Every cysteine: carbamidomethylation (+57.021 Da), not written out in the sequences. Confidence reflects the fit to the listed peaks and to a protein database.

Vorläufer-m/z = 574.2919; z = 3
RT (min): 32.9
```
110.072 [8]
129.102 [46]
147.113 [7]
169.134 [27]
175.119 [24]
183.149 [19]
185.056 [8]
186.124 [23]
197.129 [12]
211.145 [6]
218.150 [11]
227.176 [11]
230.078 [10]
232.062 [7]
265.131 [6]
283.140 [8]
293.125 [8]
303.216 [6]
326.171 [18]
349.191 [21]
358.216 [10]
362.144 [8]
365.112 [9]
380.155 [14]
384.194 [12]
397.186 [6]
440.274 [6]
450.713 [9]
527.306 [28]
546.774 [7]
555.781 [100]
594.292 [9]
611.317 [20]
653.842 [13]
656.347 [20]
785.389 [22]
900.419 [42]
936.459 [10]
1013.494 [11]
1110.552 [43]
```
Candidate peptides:
  DNGKPVPLDEESHKR | 99%
Modified residues: none
Molecular formula: C72H117N23O26
Intensity explained: 73%
Protein match: Pleiotropic regulator 1 (PLRG1, O43660)
Residues: 28-42
Measured neutral mass: 1719.854 Da
Order not fixed by the main ion series: D1-N2, G3-K4, P5-V6
Matched peaks:
```
110.072 [8] <Imm-H>
129.102 [46] <none>
147.113 [7] <none>
169.134 [27] <PV-CO internal>
175.119 [24] <y1>
183.149 [19] <PL-CO internal>
185.056 [8] <none>
186.124 [23] <GK internal>
197.129 [12] <PV internal>
211.145 [6] <PL internal>
218.150 [11] <none>
227.176 [11] <none>
230.078 [10] <b2>
232.062 [7] <none>
265.131 [6] <none>
283.140 [8] <none>
293.125 [8] <none>
303.216 [6] <y2>
326.171 [18] <PLD internal>
349.191 [21] <none>
358.216 [10] <none>
362.144 [8] <none>
365.112 [9] <none>
380.155 [14] <none>
384.194 [12] <y6-H2O^2>
397.186 [6] <b4-H2O>
440.274 [6] <y3>
450.713 [9] <y7^2>
527.306 [28] <y4>
546.774 [7] <y9-H2O^2>
555.781 [100] <y9^2>
594.292 [9] <b6-NH3>
611.317 [20] <b6>
653.842 [13] <y11^2>
656.347 [20] <y5>
785.389 [22] <y6>
900.419 [42] <y7>
936.459 [10] <none>
1013.494 [11] <y8>
1110.552 [43] <y9>
```

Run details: organism=Homo sapiens. The fragments were produced by HCD.